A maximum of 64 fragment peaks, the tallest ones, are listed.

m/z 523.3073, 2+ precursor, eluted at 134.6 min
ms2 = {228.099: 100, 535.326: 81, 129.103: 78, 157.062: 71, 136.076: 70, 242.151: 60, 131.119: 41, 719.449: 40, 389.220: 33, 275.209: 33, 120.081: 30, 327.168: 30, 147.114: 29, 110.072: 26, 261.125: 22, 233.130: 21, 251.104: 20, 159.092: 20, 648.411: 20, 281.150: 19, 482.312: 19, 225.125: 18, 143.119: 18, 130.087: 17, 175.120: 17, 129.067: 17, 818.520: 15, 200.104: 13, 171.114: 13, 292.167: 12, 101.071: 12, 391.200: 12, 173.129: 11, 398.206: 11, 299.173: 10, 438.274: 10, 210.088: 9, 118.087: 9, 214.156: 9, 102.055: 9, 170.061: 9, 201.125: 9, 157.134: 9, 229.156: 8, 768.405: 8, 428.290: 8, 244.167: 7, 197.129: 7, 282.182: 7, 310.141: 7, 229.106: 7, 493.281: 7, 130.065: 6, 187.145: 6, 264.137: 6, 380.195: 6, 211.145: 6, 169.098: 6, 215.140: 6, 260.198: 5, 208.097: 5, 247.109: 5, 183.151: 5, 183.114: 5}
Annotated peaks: 147.114 (y1 +K); 275.209 (y2 +K); 438.274 (y3 +Y); 535.326 (y4 +P); 648.411 (y5 +L); 719.449 (y6 +A); 818.520 (y7 +V); 157.062 (b1 +[+27.9949]-Q); 228.099 (b2 +A); 327.168 (b3 +V); 398.206 (b4 +A); 129.103 (y1-H2O); 130.087 (y1-NH3); 210.088 (b2-H2O); 310.141 (b3-NH3); 380.195 (b4-H2O); 493.281 (b5-H2O); 129.067 (a1); 200.104 (a2); 299.173 (a3); 143.119 (internal AV-CO); 171.114 (internal AV); 183.151 (internal LP-CO); 211.145 (internal LP); 233.130 (internal PY-CO); 242.151 (internal AVA); 261.125 (internal PY); 282.182 (internal ALP); 292.167 (internal YK); 389.220 (internal PYK); 101.071 (immonium Q); 136.076 (immonium Y)
Matches:
1. [+27.9949]-QAVALPYKK	more likely than not
Neutral mass: 1044.600 Da

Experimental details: Recorded for this sample: organism: human gut metagenome; material: feces; clinical group: healthy. enzyme=trypsin. Which instrument and fragmentation? orbitrap and HCD.